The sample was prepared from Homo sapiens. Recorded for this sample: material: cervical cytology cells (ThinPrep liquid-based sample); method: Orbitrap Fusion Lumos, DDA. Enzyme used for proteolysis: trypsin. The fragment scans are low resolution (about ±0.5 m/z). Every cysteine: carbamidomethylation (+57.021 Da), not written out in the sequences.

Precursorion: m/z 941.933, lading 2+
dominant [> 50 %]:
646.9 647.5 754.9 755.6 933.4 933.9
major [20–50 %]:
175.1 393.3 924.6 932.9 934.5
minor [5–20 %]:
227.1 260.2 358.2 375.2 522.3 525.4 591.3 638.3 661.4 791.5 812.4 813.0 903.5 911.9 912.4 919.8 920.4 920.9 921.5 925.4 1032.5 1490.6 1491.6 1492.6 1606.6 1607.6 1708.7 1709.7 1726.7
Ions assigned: 175.1 [y1 +R] | 393.3 [y3 +AF] | 522.3 [y4 +E] | 791.5 [y6 +IR] | 920.4 [y7 +E] | 525.4 [y8²⁺ +E] | 646.9 [y10²⁺ +NE] | 754.9 [y12²⁺ +TD] | 812.4 [y13²⁺ +D] | 260.2 [b2 +MK] | 375.2 [b3 +D] | 591.3 [b5 +TD] | 1708.7 [b14] | 661.4 [y5-NH3] | 903.5 [y7-NH3] | 1032.5 [y8-NH3] | 358.2 [b3-NH3] | 933.4 [p-H2O²⁺] | 933.9 [p-NH3²⁺] | 1709.7 [b14 iso1]
Putative peptide: MKDTDNEEEIREAFR
Assignment confidence: 99%
Modified residues: none; Formula: C77H123N23O30S; Monoisotopic mass: 1881.8527 Da; Share of listed intensity explained: 58%; Cleavages seen: 9 of 14; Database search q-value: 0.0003; From protein: Calmodulin-like protein 3 (CALML3, P27482); Residues: 77-91; Neutral mass: 1881.851 Da